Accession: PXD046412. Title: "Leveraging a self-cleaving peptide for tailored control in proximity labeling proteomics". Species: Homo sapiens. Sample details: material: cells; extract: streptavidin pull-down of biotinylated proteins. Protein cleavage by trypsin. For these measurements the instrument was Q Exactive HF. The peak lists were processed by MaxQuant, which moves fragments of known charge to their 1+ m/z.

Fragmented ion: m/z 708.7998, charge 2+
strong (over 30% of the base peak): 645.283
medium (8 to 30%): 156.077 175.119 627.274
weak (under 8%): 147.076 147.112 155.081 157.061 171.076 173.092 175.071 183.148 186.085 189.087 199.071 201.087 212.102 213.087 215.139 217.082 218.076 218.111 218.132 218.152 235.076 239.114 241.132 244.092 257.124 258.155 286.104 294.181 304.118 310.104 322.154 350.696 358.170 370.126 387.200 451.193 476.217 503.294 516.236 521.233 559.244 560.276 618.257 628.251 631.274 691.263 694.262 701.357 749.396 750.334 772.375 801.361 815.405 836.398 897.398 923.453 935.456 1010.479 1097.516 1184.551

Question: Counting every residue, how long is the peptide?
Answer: The peptide is 12 residues long.

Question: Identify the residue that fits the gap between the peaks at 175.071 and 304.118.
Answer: Between the peaks lies a gap of 129.047, matching glutamate (E), for which the residue mass is 129.043.

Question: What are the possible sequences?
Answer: SSESEFTQYTTH - confident

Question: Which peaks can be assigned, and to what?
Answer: 147.076 a2; 156.077 y1; 157.061 b2-H2O; 175.071 b2; 239.114 y2-H2O; 257.124 y2; 286.104 b3-H2O; 304.118 b3; 358.170 y3; 521.233 y4; 631.274 y5-H2O; 750.334 y6; 897.398 y7

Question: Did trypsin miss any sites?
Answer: Missed sites: 0.

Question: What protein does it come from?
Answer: Protein ITPRID2 (ITPRID2, P28290), residues 649 to 660.

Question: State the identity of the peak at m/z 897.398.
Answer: m/z 897.398 is y7: the last 7 residues (FTQYTTH), charge 1+.

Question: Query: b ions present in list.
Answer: b2 and b3.